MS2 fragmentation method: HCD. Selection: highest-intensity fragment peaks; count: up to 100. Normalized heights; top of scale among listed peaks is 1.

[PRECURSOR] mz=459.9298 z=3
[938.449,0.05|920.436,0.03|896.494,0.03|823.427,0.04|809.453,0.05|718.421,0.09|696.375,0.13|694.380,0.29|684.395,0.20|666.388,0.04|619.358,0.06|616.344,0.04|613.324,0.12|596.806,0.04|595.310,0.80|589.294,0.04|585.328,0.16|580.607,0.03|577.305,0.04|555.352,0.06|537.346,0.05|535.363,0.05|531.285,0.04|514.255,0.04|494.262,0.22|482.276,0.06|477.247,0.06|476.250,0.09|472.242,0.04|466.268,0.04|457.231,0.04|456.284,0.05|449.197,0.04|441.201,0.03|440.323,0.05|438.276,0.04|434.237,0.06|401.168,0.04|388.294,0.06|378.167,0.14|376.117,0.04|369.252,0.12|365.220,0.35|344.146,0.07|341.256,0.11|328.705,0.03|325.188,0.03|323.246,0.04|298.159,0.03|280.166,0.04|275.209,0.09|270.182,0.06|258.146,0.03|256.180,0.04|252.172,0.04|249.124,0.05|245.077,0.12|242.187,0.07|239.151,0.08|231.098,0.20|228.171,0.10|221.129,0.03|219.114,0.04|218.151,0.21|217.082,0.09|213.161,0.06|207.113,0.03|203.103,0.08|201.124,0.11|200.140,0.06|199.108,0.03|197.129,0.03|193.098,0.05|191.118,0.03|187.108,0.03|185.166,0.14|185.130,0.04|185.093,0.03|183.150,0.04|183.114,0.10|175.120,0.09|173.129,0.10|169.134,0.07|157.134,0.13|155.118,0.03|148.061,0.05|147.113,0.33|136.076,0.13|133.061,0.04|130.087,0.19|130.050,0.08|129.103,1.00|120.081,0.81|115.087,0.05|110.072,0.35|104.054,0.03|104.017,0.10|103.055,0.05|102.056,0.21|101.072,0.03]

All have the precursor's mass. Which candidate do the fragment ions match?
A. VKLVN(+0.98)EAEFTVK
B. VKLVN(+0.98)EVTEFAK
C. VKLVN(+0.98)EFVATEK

Selected: B, VKLVN(+0.98)EVTEFAK. b and y ion matches: 10 for A, 15 for B and 10 for C.

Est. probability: 99%
Fragment ions: 102.06 [imm E]; 120.08 [imm F]; 129.10 [y(1)-18]; 130.09 [y(1)-17]; 147.11 [y(1)]; 183.11 [y(3)^2]; 185.17 [int. LV-28]; 191.12 [int. FA-28]; 200.14 [y(2)-18]; 201.12 [y(2)-17]; 203.10 [int. TE-28]; 213.16 [int. LV]; 217.08 [int. N(+0.98)E-28]; 218.15 [y(2)]; 219.11 [int. FA]; 228.17 [b(2)]; 231.10 [int. TE]; 242.19 [int. KL]; 245.08 [int. N(+0.98)E]; 298.16 [y(5)^2]; 323.25 [b(3)-18]; 341.26 [b(3)]; 344.15 [int. VN(+0.98)E]; 365.22 [y(3)]; 378.17 [int. TEF]; 440.32 [b(4)]; 456.28 [int. KLVN(+0.98)]; 457.23 [int. LVN(+0.98)E]; 476.25 [y(4)-18]; 494.26 [y(4)]; 537.35 [b(5)-18]; 555.35 [b(5)]; 577.31 [y(5)-18]; 595.31 [y(5)]; 666.39 [b(6)-18]; 684.40 [b(6)]; 694.38 [y(6)]; 823.43 [y(7)]; 920.44 [y(8)-18]; 938.45 [y(8)]